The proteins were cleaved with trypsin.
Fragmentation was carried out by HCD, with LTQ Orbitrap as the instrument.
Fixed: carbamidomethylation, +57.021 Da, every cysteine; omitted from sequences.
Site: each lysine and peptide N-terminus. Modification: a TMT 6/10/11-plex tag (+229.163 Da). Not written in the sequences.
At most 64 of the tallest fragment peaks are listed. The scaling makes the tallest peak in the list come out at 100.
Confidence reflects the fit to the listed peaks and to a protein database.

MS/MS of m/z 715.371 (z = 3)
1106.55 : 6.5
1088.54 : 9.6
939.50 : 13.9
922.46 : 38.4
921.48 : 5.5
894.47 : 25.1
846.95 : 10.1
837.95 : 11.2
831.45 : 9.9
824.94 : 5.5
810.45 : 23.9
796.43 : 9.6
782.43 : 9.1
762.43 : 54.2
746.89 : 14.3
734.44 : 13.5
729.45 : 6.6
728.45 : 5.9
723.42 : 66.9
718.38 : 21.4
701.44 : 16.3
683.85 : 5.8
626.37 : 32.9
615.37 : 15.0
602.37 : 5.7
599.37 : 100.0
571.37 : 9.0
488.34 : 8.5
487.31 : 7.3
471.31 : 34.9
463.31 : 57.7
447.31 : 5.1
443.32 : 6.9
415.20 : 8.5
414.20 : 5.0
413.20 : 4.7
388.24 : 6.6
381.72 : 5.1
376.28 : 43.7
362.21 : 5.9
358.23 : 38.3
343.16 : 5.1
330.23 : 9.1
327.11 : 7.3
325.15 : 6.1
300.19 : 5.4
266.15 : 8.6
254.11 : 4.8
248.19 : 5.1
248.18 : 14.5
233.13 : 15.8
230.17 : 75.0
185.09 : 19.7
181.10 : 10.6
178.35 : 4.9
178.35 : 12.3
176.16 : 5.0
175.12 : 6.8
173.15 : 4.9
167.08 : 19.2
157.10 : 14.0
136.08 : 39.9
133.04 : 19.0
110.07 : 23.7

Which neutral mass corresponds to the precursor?
The value is 2143.091 Da, the product of (m/z − 1.00728) and 3.

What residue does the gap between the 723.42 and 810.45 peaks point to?
Measured gap 87.03 versus residue mass 87.03: a match to serine (S).

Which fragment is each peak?
y1 +K (376.28); y2 +S (463.31); y3 +Y (626.37); y4 +P (723.42); y4^2 (362.21); y5 +S (810.45); y6 +E (939.50); b1 +Q (358.23); b2 +L (471.31); b3 +Q (599.37); b4 +Y (762.43); b5 +C (922.46); b7 +PS (1106.55); y6-H2O (921.48); b7-H2O (1088.54); a1 (330.23); a2 (443.32); a3 (571.37); a4 (734.44); a5 (894.47); internal PS-CO (157.10); internal PS-H2O (167.08); internal PS (185.09); internal PSVE (413.20); imm(C(cam)) (133.04); imm(Y) (136.08); cleaved tag (230.17)

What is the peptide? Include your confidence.
1. QLQYCPSVESPYSK (prob. 99%)

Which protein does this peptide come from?
Catenin delta-2 (CTNND2, Q9UQB3, Homo sapiens), residues 505 to 518.